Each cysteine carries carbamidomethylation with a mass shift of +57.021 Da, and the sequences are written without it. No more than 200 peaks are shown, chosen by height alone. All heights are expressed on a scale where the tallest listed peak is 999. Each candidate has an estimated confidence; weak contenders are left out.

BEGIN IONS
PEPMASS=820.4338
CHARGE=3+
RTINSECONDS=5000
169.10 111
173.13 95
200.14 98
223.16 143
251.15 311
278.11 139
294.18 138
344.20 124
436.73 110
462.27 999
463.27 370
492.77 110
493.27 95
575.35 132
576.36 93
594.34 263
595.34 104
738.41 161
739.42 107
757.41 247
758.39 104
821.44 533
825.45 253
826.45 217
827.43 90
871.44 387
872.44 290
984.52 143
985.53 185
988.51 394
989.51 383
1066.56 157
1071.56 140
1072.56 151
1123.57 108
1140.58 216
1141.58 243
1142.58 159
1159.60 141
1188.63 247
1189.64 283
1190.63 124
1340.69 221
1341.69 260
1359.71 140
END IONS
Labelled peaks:
- 294.18: y2 +FK
- 462.27: y4 +PA
- 575.35: y5 +L
- 738.41: y6 +Y
- 825.45: y7 +S
- 988.51: y8 +Y
- 1188.63: y10 +SI
- 251.15: b2 +HL
- 594.34: b5 +PFV
- 757.41: b6 +Y
- 871.44: b7 +N
- 984.52: b8 +L
- 492.77: b8++
- 1071.56: b9 +S
- 1140.58: b10-H2O
- 1141.58: b10-NH3
- 1340.69: b12-H2O
- 1341.69: b12-NH3
- 223.16: a2
- 169.10: int(PA)
- 278.11: int(YN)
- 344.20: int(PFV)
- 463.27: y4 M+1
- 493.27: b8++ M+1
- 595.34: b5 M+1
- 739.42: y6 M+1
- 826.45: y7 M+1
- 872.44: b7 M+1
- 989.51: y8 M+1
- 1072.56: b9 M+1
- 1142.58: b10-NH3 M+1
- 1189.64: y10 M+1
Assignment: HLPFVYNLSSISIYSYLPAFK
P(correct): 90%
Also possible: n/a
Formula: C121H175N25O30
Calculated mass: 2458.2937 Da
Precursor error: -5.7 ppm
Share of listed intensity explained: 79%
Source protein: Glycogenin-1 (Gyg1, Q9R062)
Measured neutral mass: 2458.280 Da
Order not fixed by the main ion series: H1-L2, P3-V5, S10-I11, S12-I13, P18-A19, F20-K21

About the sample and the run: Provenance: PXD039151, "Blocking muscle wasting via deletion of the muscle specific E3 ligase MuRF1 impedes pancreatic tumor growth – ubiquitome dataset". Organism: Mus musculus. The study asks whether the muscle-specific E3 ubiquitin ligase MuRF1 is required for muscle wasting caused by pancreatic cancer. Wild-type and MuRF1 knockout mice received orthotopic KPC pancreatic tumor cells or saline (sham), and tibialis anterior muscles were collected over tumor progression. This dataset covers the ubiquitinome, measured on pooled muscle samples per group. Sample conditions: material: tibialis anterior muscle (pooled); extract: diGly (K-ε-GG) ubiquitin remnant peptide enrichment. Digestion: trypsin. Peptides were fragmented with HCD and the spectra were recorded on Orbitrap Fusion Lumos.